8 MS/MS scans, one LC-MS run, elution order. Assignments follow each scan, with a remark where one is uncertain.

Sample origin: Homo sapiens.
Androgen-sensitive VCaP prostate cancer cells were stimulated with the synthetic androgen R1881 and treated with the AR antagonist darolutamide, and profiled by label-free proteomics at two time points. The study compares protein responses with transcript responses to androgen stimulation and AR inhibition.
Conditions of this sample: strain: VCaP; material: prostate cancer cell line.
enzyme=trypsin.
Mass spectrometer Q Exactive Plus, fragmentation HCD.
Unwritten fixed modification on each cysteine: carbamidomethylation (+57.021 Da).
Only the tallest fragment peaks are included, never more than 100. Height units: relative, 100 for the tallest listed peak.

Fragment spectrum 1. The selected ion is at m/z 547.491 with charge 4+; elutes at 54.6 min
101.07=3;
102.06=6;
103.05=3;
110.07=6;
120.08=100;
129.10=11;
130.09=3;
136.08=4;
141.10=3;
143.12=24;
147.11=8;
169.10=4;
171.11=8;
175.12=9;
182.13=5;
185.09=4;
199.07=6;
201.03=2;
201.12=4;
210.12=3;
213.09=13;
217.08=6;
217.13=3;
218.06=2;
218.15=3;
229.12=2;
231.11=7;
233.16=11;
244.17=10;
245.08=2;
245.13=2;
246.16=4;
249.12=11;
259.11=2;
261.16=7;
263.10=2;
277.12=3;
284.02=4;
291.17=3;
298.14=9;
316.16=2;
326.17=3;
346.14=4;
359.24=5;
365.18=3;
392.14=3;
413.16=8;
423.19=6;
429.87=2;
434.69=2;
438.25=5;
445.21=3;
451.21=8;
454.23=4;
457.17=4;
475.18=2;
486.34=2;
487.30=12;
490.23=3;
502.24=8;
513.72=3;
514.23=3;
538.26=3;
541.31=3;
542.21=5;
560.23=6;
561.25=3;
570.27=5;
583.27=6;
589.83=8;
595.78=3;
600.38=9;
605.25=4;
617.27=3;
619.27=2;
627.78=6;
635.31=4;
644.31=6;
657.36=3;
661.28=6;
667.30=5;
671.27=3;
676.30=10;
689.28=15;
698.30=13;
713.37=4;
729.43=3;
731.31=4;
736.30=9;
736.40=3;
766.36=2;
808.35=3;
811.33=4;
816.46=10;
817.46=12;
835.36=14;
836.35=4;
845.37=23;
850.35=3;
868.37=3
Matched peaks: 102.06 imm(E) | 110.07 imm(H) | 120.08 imm(F) | 129.10 y1-H2O | 130.09 y1-NH3 | 147.11 y1 | 201.12 y2-NH3 | 217.13 a2 | 218.15 y2 | 245.13 b2 | 298.14 int(PAE) | 316.16 b3 | 326.17 int(PDL) | 365.18 y3 | 392.14 int(DEF) | 413.16 int(PAED) | 434.69 y7++ | 438.25 y4-CH4SO | 445.21 b4 | 451.21 y12+++ | 502.24 y4 | 513.72 y9++ | 514.23 y9++ 13C | 538.26 y10-CH4SO++ | 542.21 int(PAEDE) | 560.23 b5 | 570.27 y10++ | 595.78 y11-CH4SO++ | 617.27 y5 | 627.78 y11++ | 644.31 y12-CH4SO++ | 661.28 a6 | 667.30 y12-H2O++ | 671.27 b6-H2O | 676.30 y12++ | 689.28 b6 | 731.31 y6 | 808.35 a7 | 836.35 b7 | 868.37 y7
Putative peptide: FPAEDEFPDLSAHNN(+0.98)HM(+15.99)AK
ID confidence: probable
Other possibilities: FPAEDEFPDLSAHN(+0.98)NHM(+15.99)AK (outside chance)
The doubt is over which residue is modified.

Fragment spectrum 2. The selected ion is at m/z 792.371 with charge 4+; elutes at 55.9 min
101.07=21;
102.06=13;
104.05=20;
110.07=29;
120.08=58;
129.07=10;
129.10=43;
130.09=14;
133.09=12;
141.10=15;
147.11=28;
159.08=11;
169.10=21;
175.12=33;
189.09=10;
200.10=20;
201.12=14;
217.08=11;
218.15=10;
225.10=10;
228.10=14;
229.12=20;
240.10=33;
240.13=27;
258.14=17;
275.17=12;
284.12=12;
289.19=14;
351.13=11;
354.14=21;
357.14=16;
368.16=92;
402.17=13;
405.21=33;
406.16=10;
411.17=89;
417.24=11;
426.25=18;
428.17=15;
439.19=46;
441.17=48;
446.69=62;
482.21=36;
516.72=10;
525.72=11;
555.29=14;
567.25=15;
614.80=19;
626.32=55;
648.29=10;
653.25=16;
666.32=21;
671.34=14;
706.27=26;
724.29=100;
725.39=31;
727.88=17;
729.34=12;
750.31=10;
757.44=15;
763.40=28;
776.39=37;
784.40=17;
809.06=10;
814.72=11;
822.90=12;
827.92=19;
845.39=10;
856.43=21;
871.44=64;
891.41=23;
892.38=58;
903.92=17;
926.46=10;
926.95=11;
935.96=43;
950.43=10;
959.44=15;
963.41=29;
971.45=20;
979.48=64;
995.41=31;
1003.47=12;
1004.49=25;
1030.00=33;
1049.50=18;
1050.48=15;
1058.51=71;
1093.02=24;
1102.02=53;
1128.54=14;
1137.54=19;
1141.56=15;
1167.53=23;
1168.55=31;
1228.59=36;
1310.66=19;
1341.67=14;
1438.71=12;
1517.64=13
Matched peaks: 101.07 imm(Q) | 102.06 imm(E) | 110.07 imm(H) | 141.10 int(AP-CO) | 159.08 int(AS) | 169.10 int(AP) | 175.12 y1 | 189.09 a2 | 201.12 int(IS) | 217.08 b2 | 225.10 int(HS) | 229.12 int(LD) | 240.13 int(APA) | 284.12 int(PDA) | 354.14 b3 | 402.17 b8-H2O++ | 405.21 y3 | 411.17 b8++ | 441.17 b4 | 446.69 b9++ | 482.21 b10++ | 516.72 b11-H2O++ | 525.72 b11++ | 614.80 y10++ | 648.29 y5 | 653.25 b6 | 671.34 y11++ | 706.27 b7-H2O | 724.29 b7 | 727.88 y12++ | 763.40 y13++ | 776.39 y6 | 814.72 y23+++ | 827.92 y14++ | 871.44 y15++ | 891.41 y7 | 892.38 b9 | 926.95 y16-H2O++ | 935.96 y16++ | 963.41 b10 | 979.48 y17++ | 1004.49 y8 | 1030.00 y18++ | 1049.50 y19-H2O++ | 1058.51 y19++ | 1093.02 y20-H2O++ | 1102.02 y20++ | 1128.54 y21-H2O++ | 1137.54 y21++ | 1141.56 y9 | 1228.59 y10 | 1341.67 y11
Putative peptide: DTHSPDAPAASGTSESEALISHLDKQDTER isolated at M+1
ID confidence: secure
Other possibilities: n/a

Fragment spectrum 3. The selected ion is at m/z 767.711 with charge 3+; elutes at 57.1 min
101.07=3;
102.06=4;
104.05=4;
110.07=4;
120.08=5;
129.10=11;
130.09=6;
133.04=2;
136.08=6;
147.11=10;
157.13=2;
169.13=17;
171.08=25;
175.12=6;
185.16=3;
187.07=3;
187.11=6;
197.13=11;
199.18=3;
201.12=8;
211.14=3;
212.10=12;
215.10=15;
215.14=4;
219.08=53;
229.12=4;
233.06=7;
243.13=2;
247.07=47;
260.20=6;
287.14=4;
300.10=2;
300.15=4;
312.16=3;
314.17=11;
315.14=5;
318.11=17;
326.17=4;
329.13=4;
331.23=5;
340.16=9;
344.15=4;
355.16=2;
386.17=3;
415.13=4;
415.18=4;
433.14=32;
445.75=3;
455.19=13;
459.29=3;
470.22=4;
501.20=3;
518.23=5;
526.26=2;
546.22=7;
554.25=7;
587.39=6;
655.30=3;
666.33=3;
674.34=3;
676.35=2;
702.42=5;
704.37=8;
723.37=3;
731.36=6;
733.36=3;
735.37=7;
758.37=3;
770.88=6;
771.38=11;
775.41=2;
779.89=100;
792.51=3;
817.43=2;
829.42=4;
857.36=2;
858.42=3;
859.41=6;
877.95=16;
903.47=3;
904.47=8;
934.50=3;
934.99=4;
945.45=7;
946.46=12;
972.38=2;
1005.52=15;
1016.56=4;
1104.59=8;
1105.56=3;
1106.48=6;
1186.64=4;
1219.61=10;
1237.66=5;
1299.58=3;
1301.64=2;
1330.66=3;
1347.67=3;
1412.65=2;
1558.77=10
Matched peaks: 101.07 imm(Q) | 104.05 imm(M) | 129.10 y1-H2O | 130.09 y1-NH3 | 147.11 y1 | 169.13 int(PV-CO) | 187.07 int(AD) | 187.11 int(DV-CO) | 197.13 int(PV) | 201.12 int(VT) | 211.14 int(LP) | 212.10 int(PN) | 215.10 int(DV) | 219.08 a2 | 247.07 b2 | 260.20 y2 | 300.10 b3-H2O | 300.15 int(ADL) | 318.11 b3 | 326.17 int(DLP) | 331.23 y3 | 340.16 int(PNQ) | 415.13 b4-H2O | 433.14 b4 | 455.19 int(PNQD) | 459.29 y4 | 518.23 a5 | 546.22 b5 | 554.25 int(PNQDV) | 587.39 y5 | 655.30 int(PNQDVT) | 674.34 y12++ | 702.42 y6 | 731.36 y13++ | 770.88 y14-H2O++ | 771.38 y14-NH3++ | 779.89 y14++ | 817.43 y7 | 829.42 y15++ | 877.95 y16++ | 904.47 y8 | 934.50 y17++ | 934.99 y17++ 13C | 1005.52 y9 | 1104.59 y10 | 1219.61 y11 | 1330.66 y12-NH3 | 1347.67 y12 | 1558.77 y14
Putative peptide: DMADLPVPNQDVTSDDKQALK isolated at M+1
ID confidence: secure
Other possibilities: n/a

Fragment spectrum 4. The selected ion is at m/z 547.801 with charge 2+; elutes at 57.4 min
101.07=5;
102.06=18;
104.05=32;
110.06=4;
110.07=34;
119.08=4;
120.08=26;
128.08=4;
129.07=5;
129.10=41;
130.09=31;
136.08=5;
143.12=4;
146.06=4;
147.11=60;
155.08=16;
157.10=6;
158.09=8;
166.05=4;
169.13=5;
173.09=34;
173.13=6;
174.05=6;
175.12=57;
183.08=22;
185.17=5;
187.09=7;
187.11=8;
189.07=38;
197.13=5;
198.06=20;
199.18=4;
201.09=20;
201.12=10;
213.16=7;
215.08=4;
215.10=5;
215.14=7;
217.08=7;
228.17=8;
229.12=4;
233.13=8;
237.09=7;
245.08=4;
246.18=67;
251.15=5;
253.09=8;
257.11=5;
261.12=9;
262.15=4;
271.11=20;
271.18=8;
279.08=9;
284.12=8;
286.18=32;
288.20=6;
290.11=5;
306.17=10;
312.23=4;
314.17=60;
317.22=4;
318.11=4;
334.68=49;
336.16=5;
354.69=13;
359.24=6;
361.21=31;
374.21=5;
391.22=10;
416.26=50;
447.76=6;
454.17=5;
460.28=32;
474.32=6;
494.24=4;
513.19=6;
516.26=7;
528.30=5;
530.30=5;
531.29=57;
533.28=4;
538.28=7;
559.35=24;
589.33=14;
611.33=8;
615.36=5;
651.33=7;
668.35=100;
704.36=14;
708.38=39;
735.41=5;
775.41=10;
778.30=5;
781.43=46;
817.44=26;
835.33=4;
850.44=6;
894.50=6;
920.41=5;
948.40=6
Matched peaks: 102.06 a1 | 110.07 imm(H) | 158.09 y1-NH3 | 173.09 a2 | 175.12 y1 | 183.08 b2-H2O | 201.09 b2 | 251.15 int(IH) | 253.09 int(HD) | 286.18 a3 | 314.17 b3 | 334.68 y6++ | 359.24 y3 | 391.22 y7++ | 416.26 y4 | 447.76 y8++ | 531.29 y5 | 651.33 y6-NH3 | 668.35 y6 | 781.43 y7
Putative peptide: (+27.99)-TALIHDGLAR
ID confidence: probable
Other possibilities: n/a

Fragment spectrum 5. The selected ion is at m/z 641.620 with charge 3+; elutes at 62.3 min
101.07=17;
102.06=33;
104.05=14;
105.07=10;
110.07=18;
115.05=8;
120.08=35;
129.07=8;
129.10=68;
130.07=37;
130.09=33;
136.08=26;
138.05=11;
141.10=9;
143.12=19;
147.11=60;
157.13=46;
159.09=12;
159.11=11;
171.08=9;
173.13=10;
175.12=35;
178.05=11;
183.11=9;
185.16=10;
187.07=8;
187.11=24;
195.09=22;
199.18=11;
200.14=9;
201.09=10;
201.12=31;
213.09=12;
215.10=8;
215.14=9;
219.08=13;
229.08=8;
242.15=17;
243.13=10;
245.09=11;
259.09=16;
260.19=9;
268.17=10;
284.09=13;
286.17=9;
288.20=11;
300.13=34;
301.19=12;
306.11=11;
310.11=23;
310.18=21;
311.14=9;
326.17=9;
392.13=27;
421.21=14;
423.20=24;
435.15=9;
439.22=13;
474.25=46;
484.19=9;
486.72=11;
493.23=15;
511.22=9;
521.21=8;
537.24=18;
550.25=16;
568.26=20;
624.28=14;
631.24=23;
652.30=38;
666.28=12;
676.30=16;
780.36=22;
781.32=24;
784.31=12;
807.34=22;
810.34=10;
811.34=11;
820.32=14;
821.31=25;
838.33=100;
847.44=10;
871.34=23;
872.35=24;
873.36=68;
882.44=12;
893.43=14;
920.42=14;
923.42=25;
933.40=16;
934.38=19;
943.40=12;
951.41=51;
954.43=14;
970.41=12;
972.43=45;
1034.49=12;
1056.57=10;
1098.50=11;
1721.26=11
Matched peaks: 102.06 imm(E) | 110.07 imm(H) | 129.10 y1-H2O | 130.09 y1-NH3 | 136.08 imm(Y) | 147.11 y1 | 159.09 imm(W) | 195.09 b2 | 310.11 b3 | 310.18 y2 | 421.21 y3-H2O | 423.20 b4 | 435.15 int(SW(+31.99)E) | 439.22 y3 | 486.72 y7++ | 537.24 b5 | 550.25 y4-H2O | 568.26 y4 | 666.28 b6 | 807.34 b14++ | 810.34 a8 | 811.34 a8 13C | 820.32 b8-H2O | 821.31 b8-NH3 | 838.33 b8 | 873.36 y6 | 923.42 a9 | 933.40 y15++ | 934.38 b9-NH3 | 951.41 b9 | 954.43 y7-H2O | 972.43 y7
Putative peptide: GHDLNEDGLVSW(+31.99)EEYK
ID confidence: probable
Other possibilities: n/a

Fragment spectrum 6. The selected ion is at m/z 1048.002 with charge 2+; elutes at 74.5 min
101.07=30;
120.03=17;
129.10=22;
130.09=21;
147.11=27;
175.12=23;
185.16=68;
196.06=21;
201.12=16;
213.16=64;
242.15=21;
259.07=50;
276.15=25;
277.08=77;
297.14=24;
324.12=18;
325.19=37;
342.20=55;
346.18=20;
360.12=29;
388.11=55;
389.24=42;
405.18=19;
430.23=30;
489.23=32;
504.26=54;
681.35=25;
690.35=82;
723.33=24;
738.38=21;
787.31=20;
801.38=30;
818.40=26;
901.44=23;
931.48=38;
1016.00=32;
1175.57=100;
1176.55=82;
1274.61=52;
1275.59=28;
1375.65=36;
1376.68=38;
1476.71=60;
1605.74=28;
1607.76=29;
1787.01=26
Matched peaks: 101.07 imm(Q) | 129.10 y1-H2O | 130.09 y1-NH3 | 147.11 y1 | 185.16 a2 | 201.12 int(TV) | 213.16 b2 | 242.15 int(LQ) | 259.07 int(EM(+15.99)-H2O) | 276.15 y2 | 277.08 int(EM(+15.99)) | 342.20 b3 | 389.24 y3 | 489.23 b4 | 504.26 y4 | 690.35 y5 | 801.38 y6-NH3 | 818.40 y6 | 901.44 b8-H2O | 931.48 y7 | 1175.57 y9 | 1274.61 y10 | 1375.65 y11 | 1476.71 y12 | 1605.74 y13
Putative peptide: VLEM(+15.99)ETTVEDLQWDIEK isolated at M+1
ID confidence: secure
Other possibilities: n/a

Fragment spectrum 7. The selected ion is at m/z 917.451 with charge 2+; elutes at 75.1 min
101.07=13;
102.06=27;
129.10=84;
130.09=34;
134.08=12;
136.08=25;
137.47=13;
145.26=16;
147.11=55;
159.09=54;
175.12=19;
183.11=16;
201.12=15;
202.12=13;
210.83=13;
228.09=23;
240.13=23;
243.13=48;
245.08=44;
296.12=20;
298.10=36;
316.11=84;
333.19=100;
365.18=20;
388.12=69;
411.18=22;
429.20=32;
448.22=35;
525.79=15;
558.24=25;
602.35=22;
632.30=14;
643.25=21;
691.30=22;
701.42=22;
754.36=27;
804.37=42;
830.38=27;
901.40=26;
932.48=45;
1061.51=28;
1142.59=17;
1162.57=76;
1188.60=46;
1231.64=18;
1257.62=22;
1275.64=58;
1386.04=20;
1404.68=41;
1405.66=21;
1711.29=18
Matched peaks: 101.07 imm(Q) | 102.06 a1 | 129.10 y1-H2O | 130.09 y1-NH3 | 147.11 y1 | 159.09 imm(W) | 243.13 int(LE) | 245.08 b2 | 298.10 b3-H2O | 316.11 b3 | 333.19 y2 | 411.18 b4-H2O | 429.20 b4 | 448.22 y3 | 558.24 b5 | 691.30 y5 | 754.36 b7-H2O | 804.37 y6 | 901.40 b8 | 932.48 y7 | 1061.51 y8 | 1142.59 b10 | 1162.57 y9 | 1257.62 b11 | 1275.64 y10 | 1404.68 y11
Putative peptide: EDALELTEKLDQDWK isolated at M+1
ID confidence: secure
Other possibilities: n/a

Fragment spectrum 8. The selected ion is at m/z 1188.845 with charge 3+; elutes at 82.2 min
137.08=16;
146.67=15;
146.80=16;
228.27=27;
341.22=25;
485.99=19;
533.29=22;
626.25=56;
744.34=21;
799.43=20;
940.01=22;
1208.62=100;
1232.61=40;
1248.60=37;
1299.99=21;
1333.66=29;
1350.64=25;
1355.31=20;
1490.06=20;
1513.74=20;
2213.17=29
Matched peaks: 533.29 y5 | 626.25 b7 | 1232.61 y12 | 1333.66 y13
Putative peptide: GADHSSAPPADGDDEEM(+15.99)MATEVTPSAMAELTDLGK isolated at M+2
ID confidence: outside chance
Other possibilities: GADHSSAPPADGDDEEMM(+15.99)ATEVTPSAMAELTDLGK isolated at M+2 (outside chance)
The doubt is over which residue is modified.